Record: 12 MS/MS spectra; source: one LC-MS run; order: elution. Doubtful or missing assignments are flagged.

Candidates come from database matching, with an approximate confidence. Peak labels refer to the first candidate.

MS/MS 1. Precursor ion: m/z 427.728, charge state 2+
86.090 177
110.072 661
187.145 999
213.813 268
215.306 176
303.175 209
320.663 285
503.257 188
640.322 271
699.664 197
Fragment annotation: y(2) +QR at 303.175; y(4) +AE at 503.257; y(5) +H at 640.322; y(5)++ at 320.663; a(2) at 187.145; Imm-H at 110.072
Putative IDs:
1. TIHAEQR - secure, 98%
Modifications: none
Explained intensity: 76%

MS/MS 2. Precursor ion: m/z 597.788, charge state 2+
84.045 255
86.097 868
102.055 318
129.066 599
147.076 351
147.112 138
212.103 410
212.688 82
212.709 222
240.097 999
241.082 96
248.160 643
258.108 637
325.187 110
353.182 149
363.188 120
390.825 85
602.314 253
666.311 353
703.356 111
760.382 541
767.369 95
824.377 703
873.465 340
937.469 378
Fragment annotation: y(1) +K at 147.112; y(2) +T at 248.160; y(3) +D at 363.188; y(6) +GM(ox)V at 666.311; y(7) +T at 767.369; y(8) +G at 824.377; y(9) +L at 937.469; b(2) +EQ at 258.108; y(6)-CH4SO at 602.314; y(8)-CH4SO at 760.382; y(9)-CH4SO at 873.465; b(2)-H2O at 240.097; b(2)-NH3 at 241.082; b(3)-H2O at 353.182; a(1) at 102.055; Imm-E-H2O at 84.045; Imm-L/I at 86.097
Putative IDs:
1. EQLGTGM(ox)VDTK - secure, 99%
Modifications: oxidation on M7
Explained intensity: 78%

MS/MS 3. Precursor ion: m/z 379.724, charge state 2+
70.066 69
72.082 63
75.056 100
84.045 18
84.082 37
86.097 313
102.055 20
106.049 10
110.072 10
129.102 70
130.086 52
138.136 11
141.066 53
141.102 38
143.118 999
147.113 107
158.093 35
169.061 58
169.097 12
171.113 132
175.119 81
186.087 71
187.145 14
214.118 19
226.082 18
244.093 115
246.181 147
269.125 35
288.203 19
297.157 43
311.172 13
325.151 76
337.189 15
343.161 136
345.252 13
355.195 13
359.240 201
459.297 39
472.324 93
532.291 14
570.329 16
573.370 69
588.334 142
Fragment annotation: y(1) +K at 147.113; y(2) +V at 246.181; y(3) +V at 345.252; y(4) +N at 459.297; y(5) +E at 588.334; b(2) +GI at 171.113; y(1)-H2O at 129.102; y(1)-NH3 at 130.086; y(5)-H2O at 570.329; a(2) at 143.118; int(NV) at 214.118; int(EN-H2O) at 226.082; int(EN) at 244.093; int(ENV-H2O) at 325.151; int(ENV) at 343.161; Imm-V at 72.082; Imm-E-H2O at 84.045; Imm-K-NH3 at 84.082; Imm-L/I at 86.097; Imm-E at 102.055
Putative IDs:
1. GIENVVK - secure, 99%
Modifications: none
Explained intensity: 70%

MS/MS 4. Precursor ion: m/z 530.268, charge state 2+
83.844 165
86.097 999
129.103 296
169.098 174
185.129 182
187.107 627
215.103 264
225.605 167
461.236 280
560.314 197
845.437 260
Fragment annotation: y(5) at 461.236; y(6) +V at 560.314; y(9) +GDI at 845.437; b(2) +VD at 215.103; y(1)-H2O at 129.103; a(2) at 187.107; Imm-L/I at 86.097
Putative IDs:
1. VDGDIVDGAAK - probable, 90%
Modifications: none
Explained intensity: 81%

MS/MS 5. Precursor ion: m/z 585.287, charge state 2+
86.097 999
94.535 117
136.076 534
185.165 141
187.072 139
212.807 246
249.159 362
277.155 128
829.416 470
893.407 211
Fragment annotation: y(8) at 893.407; b(2) +IY at 277.155; y(8)-CH4SO at 829.416; a(2) at 249.159; Imm-L/I at 86.097; Imm-Y at 136.076
Putative IDs:
1. IYGGTNEIM(ox)R - uncertain, 60%

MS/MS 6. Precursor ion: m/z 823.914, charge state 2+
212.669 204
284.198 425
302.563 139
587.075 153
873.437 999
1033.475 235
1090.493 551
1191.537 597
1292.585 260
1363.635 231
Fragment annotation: y(8) at 873.437; y(9) +C(cam) at 1033.475; y(10) +G at 1090.493; y(11) +T at 1191.537; y(12) +T at 1292.585; y(13) +A at 1363.635; b(3) +GII at 284.198
Putative IDs:
1. GIIATTGC(cam)PSGEVQTR - favoured, 80%
2. GLIATTGC(cam)PSGEVQTR - outside chance, 10%

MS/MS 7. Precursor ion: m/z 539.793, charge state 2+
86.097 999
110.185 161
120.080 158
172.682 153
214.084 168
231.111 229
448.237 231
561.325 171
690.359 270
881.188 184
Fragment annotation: y(4) at 448.237; y(5) +L at 561.325; y(6) +E at 690.359; Imm-L/I at 86.097; Imm-F at 120.080
Putative IDs:
1. QFIELATEK - probable, 90%
Modifications: none
Explained intensity: 67%

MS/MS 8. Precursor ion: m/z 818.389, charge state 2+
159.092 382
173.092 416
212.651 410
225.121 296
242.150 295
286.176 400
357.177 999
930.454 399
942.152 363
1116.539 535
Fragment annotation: y(9) at 930.454; y(10) +W at 1116.539; b(2) +LQ at 242.150; b(3) +D at 357.177; b(2)-NH3 at 225.121; Imm-W at 159.092
Putative IDs:
1. LQDYWTGEGNPEVK - probable, 90%
Modifications: none
Explained intensity: 65%

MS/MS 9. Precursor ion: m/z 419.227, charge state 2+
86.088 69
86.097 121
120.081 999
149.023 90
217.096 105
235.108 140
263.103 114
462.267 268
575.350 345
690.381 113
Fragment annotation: y(4) at 462.267; y(5) +L at 575.350; y(6) +D at 690.381; b(2) +FD at 263.103; a(2) at 235.108; Imm-L/I at 86.097; Imm-F at 120.081
Putative IDs:
1. FDLSSLR - secure, 98%
Modifications: none
Explained intensity: 89%

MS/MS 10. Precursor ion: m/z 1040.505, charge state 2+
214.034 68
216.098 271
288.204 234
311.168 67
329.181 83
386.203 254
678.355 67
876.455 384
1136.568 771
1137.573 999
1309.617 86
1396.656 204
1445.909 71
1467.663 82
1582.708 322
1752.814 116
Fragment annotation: y(2) +LR at 288.204; y(5) +FQD at 678.355; y(7) +PT at 876.455; y(9) +PY at 1136.568; b(2) +NT at 216.098; b(3) +L at 329.181; b(4) +G at 386.203; b(3)-H2O at 311.168; y(9) isotope at 1137.573
Putative IDs:
1. NTLGIDASGDPYPTFQDLR - probable, 90%
Modifications: none
Explained intensity: 77%

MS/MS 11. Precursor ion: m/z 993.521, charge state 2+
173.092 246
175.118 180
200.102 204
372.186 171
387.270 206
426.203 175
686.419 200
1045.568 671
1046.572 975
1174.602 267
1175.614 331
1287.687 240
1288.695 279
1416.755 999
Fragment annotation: y(1) +R at 175.118; y(3) +VI at 387.270; y(6) +AID at 686.419; y(9) +PFD at 1045.568; y(10) +E at 1174.602; y(11) +I at 1287.687; b(2) +TA at 173.092; b(4) +AQ at 372.186; b(5)-NH3 at 426.203; int(AQ) at 200.102; y(10) isotope at 1175.614; y(11) isotope at 1288.695
Putative IDs:
1. TAAQAQGAIEPFDAIDVIR - probable, 90%
Modifications: none
Explained intensity: 62%

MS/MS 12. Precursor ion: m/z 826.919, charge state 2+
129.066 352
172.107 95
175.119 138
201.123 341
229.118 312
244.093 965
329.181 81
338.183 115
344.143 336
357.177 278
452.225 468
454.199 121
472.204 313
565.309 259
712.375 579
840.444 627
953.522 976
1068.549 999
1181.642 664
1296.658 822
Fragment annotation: y(1) +R at 175.119; y(2) +Y at 338.183; y(3) +N at 452.225; y(4) +I at 565.309; y(5) +F at 712.375; y(6) +Q at 840.444; y(7) +L at 953.522; y(8) +D at 1068.549; y(9) +L at 1181.642; y(10) +D at 1296.658; b(2) +GA at 129.066; b(3) +D at 244.093; b(4) +L at 357.177; b(5) +D at 472.204; b(5)-H2O at 454.199; a(4) at 329.181; int(DL-CO) at 201.123; int(DL) at 229.118; int(DLD) at 344.143
Putative IDs:
1. GADLDLDLQFINYR - secure, 99%
Modifications: none
Explained intensity: 99%

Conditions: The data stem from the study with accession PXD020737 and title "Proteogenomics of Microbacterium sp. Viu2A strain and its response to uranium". Sample species: Microbacterium sp. The sample: strain: Viu2A. The digesting enzyme was trypsin. Data were collected on Q Exactive HF.